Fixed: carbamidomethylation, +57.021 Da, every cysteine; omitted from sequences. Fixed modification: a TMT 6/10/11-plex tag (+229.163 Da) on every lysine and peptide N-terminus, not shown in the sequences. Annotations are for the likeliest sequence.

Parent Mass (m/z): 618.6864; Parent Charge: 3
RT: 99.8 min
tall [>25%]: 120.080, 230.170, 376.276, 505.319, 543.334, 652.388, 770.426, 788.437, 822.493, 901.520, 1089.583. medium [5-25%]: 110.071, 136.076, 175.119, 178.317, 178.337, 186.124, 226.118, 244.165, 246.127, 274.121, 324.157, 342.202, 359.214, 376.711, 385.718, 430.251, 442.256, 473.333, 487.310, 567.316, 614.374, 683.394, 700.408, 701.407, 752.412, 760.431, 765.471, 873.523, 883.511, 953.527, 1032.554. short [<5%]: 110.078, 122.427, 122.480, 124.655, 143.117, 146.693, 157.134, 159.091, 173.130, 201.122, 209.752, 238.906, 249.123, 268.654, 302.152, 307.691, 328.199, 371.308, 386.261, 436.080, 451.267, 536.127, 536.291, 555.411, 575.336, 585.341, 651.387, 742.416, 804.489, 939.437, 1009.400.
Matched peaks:
  120.080 imm. F
  173.130 int SL-CO
  201.122 int SL
  230.170 whole tag
  302.152 int LMG
  359.214 b1
  376.276 y1
  430.251 b2
  487.310 y2-H2O
  505.319 y2
  543.334 b3
  614.374 b4
  652.388 y3
  683.394 b5-H2O
  701.407 b5
  765.471 y4
  770.426 b6-H2O
  788.437 b6
  804.489 y5-H2O
  822.493 y5
  873.523 a7
  883.511 b7-H2O
  901.520 b7
  953.527 y6
  1032.554 b8
  1089.583 b9
First choice: EALASSLMGLFEK [0.99]
PTMs: only the fixed ones
Monoisotopic mass: 1853.0374 Da
Precursor error: -0.0 ppm
Share of listed intensity explained: 72%
Backbone bonds with an ion: 12 of 12
Protein: Rab GDP dissociation inhibitor beta (GDI2, P50395)
Protein positions: 125-137
Protein's organism: Homo sapiens
Neutral mass: 1853.037 Da
Peptide ends: one end was not made by the enzyme

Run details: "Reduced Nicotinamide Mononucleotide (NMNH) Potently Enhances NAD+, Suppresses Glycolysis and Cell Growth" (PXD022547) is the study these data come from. Organism: Homo sapiens. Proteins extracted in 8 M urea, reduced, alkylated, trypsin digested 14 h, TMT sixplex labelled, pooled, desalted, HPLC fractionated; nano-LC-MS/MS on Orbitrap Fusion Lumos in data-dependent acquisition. Recorded for this sample: material: cultured cells. Protease for the digest: trypsin. Instrument and fragmentation method: Orbitrap Fusion Lumos, HCD.